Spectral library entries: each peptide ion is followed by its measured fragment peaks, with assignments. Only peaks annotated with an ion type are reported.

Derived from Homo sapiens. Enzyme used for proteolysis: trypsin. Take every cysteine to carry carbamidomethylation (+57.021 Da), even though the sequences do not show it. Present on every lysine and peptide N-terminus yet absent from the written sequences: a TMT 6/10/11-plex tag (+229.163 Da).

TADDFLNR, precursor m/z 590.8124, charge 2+
[892.4659,6%] "b6"
[850.4099,5%] "y7"
[779.3742,56%] "b5"
[664.3405,36%] "y5"
[632.3101,100%] "b4"
[549.3138,74%] "y4"
[532.2867,6%] "y4-NH3"
[517.2842,33%] "b3"
[402.2509,13%] "b2"
[331.2188,16%] "b1"
[303.2223,6%] "a1"
[289.1610,4%] "y2"
[272.1348,30%] "y2-NH3"
[230.1710,50%] "whole tag"
[228.1353,4%] "internal-LN"
[175.1192,68%] "y1"
[158.0927,15%] "y1-NH3"
[120.0811,43%] "immonium F"
[112.0870,13%] "immonium R-NH3"
Reliability: 99%

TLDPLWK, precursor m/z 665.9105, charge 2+
[1000.6021,4%] "y6"
[955.5439,4%] "b6"
[927.5541,3%] "a6"
[887.5142,5%] "y5"
[772.4918,78%] "y4"
[769.4659,11%] "b5"
[741.4700,7%] "a5"
[675.4390,5%] "y3"
[656.3799,5%] "b4"
[562.3555,31%] "y2"
[559.3285,100%] "b3"
[541.3201,1%] "b3-H2O"
[444.3006,13%] "b2"
[416.3078,8%] "a2"
[376.2758,31%] "y1"
[331.2179,26%] "b1"
[303.2224,11%] "a1"
[230.1702,52%] "whole tag"
[211.1448,4%] "internal-PL"
[183.1492,4%] "internal-PL-CO"
[159.0914,6%] "immonium W"
Reliability: 99%

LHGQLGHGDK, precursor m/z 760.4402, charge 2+
[1144.6115,9%] "b9"
[1040.5710,32%] "y8"
[1029.5723,11%] "b8"
[855.4775,11%] "y6"
[778.4748,7%] "b5"
[742.4022,24%] "y5"
[685.3811,20%] "y4"
[665.3943,26%] "b4"
[548.3236,26%] "y3"
[537.3317,7%] "b3"
[480.3129,25%] "b2"
[376.2754,70%] "y1"
[343.2544,40%] "b1"
[315.2592,23%] "a1"
[230.1702,100%] "whole tag"
[110.0714,20%] "immonium H"
Reliability: 99%

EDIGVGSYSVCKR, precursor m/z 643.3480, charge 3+
[1185.6255,9%] "y8"
[869.4617,9%] "b7-H2O"
[800.4314,9%] "b6"
[743.4155,11%] "b5"
[727.9033,12%] "y11²⁺"
[675.3866,14%] "y3-NH3"
[671.3591,7%] "y10²⁺"
[474.2409,69%] "b2"
[359.2145,11%] "b1"
[230.1703,100%] "whole tag"
[175.1194,30%] "y1"
[136.0759,73%] "immonium Y"
Reliability: 99%

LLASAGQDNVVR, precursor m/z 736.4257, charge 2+
[1129.5973,34%] "y11"
[1099.6053,9%] "b9"
[1016.5061,32%] "y10"
[985.5459,9%] "b8"
[945.4844,6%] "y9"
[742.4694,9%] "b6"
[685.4441,18%] "b5"
[614.4063,21%] "b4"
[527.3721,30%] "b3"
[487.2984,50%] "y4"
[456.3362,24%] "b2"
[373.2532,6%] "y3"
[343.2542,48%] "b1"
[315.2586,26%] "a1"
[257.1598,6%] "y2-NH3"
[230.1703,100%] "whole tag"
[175.1186,39%] "y1"
Reliability: 99%

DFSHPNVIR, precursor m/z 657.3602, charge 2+
[969.5210,66%] "y8"
[716.3593,68%] "b4"
[688.3600,22%] "a4"
[598.3672,40%] "y5"
[579.3010,58%] "b3"
[551.2938,11%] "a3"
[492.2673,20%] "b2"
[345.1968,44%] "b1"
[311.1722,45%] "internal-PNV"
[235.1175,12%] "internal-HP"
[230.1702,70%] "whole tag"
[212.1032,46%] "internal-PN"
[175.1187,100%] "y1"
[158.0921,12%] "y1-NH3"
[110.0716,54%] "immonium H"
Reliability: 95%